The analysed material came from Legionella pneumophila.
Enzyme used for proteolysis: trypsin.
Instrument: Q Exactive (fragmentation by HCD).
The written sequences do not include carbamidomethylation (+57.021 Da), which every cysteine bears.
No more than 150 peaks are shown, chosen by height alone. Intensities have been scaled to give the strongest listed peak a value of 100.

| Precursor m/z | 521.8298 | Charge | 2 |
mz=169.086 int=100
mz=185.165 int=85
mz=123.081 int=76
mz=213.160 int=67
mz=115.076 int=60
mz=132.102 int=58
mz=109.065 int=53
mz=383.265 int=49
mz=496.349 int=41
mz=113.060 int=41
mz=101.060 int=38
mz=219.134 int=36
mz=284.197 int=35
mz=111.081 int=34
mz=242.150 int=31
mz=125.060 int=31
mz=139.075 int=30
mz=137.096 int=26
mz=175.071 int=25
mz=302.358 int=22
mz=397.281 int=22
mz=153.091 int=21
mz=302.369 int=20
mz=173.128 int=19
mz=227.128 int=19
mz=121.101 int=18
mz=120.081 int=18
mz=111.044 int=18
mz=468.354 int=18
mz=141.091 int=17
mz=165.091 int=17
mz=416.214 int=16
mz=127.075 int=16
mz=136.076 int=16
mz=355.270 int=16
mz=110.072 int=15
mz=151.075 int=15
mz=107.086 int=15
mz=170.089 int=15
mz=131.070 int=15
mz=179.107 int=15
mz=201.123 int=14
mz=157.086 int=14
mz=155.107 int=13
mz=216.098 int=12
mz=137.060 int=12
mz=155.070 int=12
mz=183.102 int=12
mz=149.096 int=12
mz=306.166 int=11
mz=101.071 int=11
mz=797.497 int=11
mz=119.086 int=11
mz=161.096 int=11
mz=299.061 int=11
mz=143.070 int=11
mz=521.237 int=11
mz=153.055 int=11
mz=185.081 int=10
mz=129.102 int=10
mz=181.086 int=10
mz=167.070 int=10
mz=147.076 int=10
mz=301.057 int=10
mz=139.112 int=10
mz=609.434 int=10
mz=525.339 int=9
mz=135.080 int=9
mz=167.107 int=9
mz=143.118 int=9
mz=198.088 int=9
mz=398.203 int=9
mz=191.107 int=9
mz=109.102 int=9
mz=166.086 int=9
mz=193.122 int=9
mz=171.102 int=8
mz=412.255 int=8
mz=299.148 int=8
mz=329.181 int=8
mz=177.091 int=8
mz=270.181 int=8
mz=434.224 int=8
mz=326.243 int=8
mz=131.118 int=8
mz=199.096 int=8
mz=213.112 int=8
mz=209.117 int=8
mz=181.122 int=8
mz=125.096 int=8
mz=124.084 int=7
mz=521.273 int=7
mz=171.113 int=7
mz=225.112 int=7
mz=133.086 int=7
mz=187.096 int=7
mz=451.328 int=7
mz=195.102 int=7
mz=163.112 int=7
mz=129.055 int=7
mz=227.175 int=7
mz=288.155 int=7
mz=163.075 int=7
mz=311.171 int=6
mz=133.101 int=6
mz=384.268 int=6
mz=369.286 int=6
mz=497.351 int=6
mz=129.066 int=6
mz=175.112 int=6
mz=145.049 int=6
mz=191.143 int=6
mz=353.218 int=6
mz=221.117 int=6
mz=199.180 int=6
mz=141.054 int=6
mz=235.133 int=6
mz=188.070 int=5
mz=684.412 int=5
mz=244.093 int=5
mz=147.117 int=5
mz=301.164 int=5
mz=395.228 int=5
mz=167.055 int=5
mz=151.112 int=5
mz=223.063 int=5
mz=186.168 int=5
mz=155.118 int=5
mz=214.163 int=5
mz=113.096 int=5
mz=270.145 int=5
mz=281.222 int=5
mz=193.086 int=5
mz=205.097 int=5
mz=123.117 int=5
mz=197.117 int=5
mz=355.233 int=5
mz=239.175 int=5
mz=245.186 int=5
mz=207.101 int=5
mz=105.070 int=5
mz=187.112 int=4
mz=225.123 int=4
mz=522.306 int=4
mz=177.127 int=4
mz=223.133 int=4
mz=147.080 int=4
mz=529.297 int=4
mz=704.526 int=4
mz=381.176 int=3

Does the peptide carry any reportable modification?
Negative.

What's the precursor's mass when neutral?
Neutral mass = 2 × (m/z − 1.00728) = 1041.645 Da.

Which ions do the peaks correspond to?
y1 (132.102); y2 (219.134); y3 (306.166); y4 (434.224); b2 (213.160); b3 (326.243); b4 (383.265); b5 (496.349); b6 (609.434); y2-H2O (201.123); y3-H2O (288.155); y4-H2O (416.214); y5-H2O (529.297); a2 (185.165); a4 (355.270); a5 (468.354); internal VLG (270.181); internal LGI (284.197); internal IQS-H2O (311.171); internal IQS (329.181); internal IIQ (355.233); internal LGII (397.281); internal GIIQ (412.255); immonium Q (101.071); a2 M+1 (186.168); b2 M+1 (214.163); b4 M+1 (384.268); b5 M+1 (497.351)

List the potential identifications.
IVLGIIQSSL
Confidence: 0.99

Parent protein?
UDP-N-acetylglucosamine--N-acetylmuramyl-(pentapeptide) pyrophosphoryl-undecaprenol N-acetylglucosamine transferase (murG, Q5ZXC4), residues 77 to 86.